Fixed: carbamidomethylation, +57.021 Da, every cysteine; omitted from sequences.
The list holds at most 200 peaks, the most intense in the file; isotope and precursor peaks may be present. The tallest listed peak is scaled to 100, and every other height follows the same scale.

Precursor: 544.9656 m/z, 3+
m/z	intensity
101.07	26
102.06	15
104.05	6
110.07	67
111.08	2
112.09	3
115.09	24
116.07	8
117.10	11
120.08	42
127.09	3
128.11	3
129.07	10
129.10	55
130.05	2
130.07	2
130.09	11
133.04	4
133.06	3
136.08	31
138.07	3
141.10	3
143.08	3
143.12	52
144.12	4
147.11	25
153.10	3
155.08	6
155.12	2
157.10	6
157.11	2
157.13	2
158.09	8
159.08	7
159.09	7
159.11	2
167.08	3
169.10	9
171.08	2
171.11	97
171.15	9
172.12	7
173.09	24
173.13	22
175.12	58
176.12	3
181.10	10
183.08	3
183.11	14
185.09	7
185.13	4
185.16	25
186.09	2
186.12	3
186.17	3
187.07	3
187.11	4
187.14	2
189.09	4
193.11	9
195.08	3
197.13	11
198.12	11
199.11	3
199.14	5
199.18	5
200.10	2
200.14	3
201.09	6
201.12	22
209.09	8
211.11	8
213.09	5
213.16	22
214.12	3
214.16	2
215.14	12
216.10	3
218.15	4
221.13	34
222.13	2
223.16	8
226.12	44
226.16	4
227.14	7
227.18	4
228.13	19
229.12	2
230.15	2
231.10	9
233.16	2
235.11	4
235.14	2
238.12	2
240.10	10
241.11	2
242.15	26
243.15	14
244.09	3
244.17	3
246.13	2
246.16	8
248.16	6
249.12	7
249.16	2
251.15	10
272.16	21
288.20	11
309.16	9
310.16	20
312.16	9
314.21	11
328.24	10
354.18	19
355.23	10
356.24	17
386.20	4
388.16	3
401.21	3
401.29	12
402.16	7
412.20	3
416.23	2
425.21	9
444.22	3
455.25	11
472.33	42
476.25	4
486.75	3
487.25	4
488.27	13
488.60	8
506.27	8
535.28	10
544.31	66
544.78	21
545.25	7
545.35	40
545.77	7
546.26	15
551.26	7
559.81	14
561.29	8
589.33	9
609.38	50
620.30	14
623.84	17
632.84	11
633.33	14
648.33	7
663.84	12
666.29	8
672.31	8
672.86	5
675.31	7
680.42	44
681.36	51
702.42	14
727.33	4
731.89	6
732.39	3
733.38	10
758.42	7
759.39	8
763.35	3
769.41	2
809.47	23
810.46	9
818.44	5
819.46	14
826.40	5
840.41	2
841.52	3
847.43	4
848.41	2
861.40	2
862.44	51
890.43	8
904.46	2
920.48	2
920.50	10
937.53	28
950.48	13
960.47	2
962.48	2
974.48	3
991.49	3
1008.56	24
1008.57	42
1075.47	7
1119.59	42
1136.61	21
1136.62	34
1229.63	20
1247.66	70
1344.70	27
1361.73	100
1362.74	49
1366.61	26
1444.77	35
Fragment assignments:
- Imm-Q, 101.07
- Imm-E, 102.06
- Imm-H, 110.07
- Imm-H 13C, 111.08
- Imm-R-NH3, 112.09
- a2, 143.12
- a2 13C, 144.12
- b2-H2O, 153.10
- internal-AT-H2O, 155.08
- y1-H2O, 157.11
- internal-AL-CO, 157.13
- y1-NH3, 158.09
- b2, 171.11
- b2 13C, 172.12
- internal-AT, 173.09
- y1, 175.12
- y1 13C, 176.12
- internal-TP-H2O, 181.10
- internal-EA-H2O, 183.08
- internal-AL, 185.13
- internal-PQ-CO, 198.12
- internal-TP, 199.11
- internal-LI-CO, 199.18
- internal-QA, 200.10
- internal-EA, 201.09
- internal-PQ, 226.12
- internal-LI, 227.18
- a3, 244.17
- b3, 272.16
- y2, 288.20
- internal-PQQ, 354.18
- y3, 401.29
- y4, 472.33
- y13+++, 488.27
- y13+++ 13C, 488.60
- y10-H2O++, 559.81
- y5, 609.38
- y11-H2O++, 623.84
- y11++, 632.84
- y12-NH3++, 672.86
- y6, 680.42
- y12++, 681.36
- y13++, 731.89
- y14-H2O++, 758.42
- y7, 809.47
- y8-NH3, 920.50
- y8, 937.53
- y9, 1008.56
- y10-NH3, 1119.59
- y10, 1136.61
- y11-NH3, 1247.66
- y12-NH3, 1344.70
- y12, 1361.73
- y12 13C, 1362.74
- y13-H2O, 1444.77
Likeliest peptide: VATPQQAQEAHALIR
Probability: 0.99
Mods: none | Elemental formula: C70H117N23O22 | Calculated mass: 1631.8744 Da | Error: +0.4 ppm | Share of listed intensity explained: 47% | Bonds covered: 13 of 14 | Protein match: Triosephosphate isomerase, glycosomal (P04789) | Precursor neutral mass: 1631.875 Da | Residues whose order the peaks leave open: V1-A2

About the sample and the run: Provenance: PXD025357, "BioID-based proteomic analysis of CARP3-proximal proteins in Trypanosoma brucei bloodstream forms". The material is from Trypanosoma brucei. Experimental condition: material: cells; time: bloodstream form. Cleavage enzyme: trypsin. Spectra from Q Exactive. Charge deconvolution was applied to those fragments whose charge was readable.